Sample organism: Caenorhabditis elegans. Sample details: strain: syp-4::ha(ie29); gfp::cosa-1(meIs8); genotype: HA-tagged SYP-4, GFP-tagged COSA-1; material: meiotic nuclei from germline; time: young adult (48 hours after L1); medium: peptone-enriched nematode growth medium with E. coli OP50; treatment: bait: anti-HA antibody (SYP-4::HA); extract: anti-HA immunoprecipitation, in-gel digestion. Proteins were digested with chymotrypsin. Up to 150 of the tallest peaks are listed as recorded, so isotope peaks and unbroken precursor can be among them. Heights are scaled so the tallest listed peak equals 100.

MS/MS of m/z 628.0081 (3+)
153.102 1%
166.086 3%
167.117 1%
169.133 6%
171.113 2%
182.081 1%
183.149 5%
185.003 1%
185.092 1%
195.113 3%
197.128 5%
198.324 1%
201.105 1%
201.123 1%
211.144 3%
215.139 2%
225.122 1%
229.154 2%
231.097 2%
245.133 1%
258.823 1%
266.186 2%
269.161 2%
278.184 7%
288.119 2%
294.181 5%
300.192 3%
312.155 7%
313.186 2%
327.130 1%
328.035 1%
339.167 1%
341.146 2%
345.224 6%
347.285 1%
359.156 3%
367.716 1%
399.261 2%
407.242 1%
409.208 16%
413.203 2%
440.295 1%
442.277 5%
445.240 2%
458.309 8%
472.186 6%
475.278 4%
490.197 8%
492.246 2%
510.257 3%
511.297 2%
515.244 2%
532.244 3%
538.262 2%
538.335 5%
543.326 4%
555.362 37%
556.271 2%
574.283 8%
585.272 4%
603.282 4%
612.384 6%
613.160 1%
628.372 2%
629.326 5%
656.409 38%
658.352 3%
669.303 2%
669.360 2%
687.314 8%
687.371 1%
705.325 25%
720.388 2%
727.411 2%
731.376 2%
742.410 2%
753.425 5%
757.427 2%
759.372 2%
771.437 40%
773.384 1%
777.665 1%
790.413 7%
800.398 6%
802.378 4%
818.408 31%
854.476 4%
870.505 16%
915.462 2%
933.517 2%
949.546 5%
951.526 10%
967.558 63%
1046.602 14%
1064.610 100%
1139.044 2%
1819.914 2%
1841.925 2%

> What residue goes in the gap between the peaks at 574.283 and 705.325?
The gap amounts to 131.042; the matching residue is methionine (M) at residue mass 131.040.

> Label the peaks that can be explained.
345.224 -> y3 | 458.309 -> y4 | 555.362 -> y5 | 278.184 -> y5 2+ | 656.409 -> y6 | 771.437 -> y7 | 870.505 -> y8 | 967.558 -> y9 | 1064.610 -> y10 | 445.240 -> b5 | 574.283 -> b6 | 705.325 -> b7 | 818.408 -> b8 | 915.462 -> b9 | 440.295 -> y4-H2O | 538.335 -> y5-NH3 | 753.425 -> y7-H2O | 949.546 -> y9-H2O | 475.278 -> y9-H2O 2+ | 1046.602 -> y10-H2O | 269.161 -> b3-H2O | 556.271 -> b6-H2O | 687.314 -> b7-H2O | 800.398 -> b8-H2O | 790.413 -> a8 | 167.117 -> int(PP-CO) | 169.133 -> int(PV-CO) | 171.113 -> int(IG) | 183.149 -> int(IP-CO) | 195.113 -> int(PP) | 197.128 -> int(PV) | 211.144 -> int(IP) | 231.097 -> int(TE) | 245.133 -> int(MI) | 288.119 -> int(GTE) | 294.181 -> int(PPV) | 312.155 -> int(PVD) | 359.156 -> int(AGTE) | 409.208 -> int(PPVD) | 413.203 -> int(PVDT) | 510.257 -> int(PPVDT)

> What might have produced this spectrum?
#1 SKAGTEMIPPVDTPIGRL: 99%

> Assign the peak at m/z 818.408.
The peak at m/z 818.408 is assigned to b8, which represents the first 8 residues (SKAGTEMI), charge 1+.

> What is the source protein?
Nitrilase and fragile histidine triad fusion protein NitFhit (nft-1, O76463), residues 147 to 164.

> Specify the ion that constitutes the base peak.
The signal at m/z 1064.610 corresponds to y10, namely the last 10 residues (PPVDTPIGRL), charge 1+.

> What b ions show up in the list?
b5, b6, b7, b8 and b9.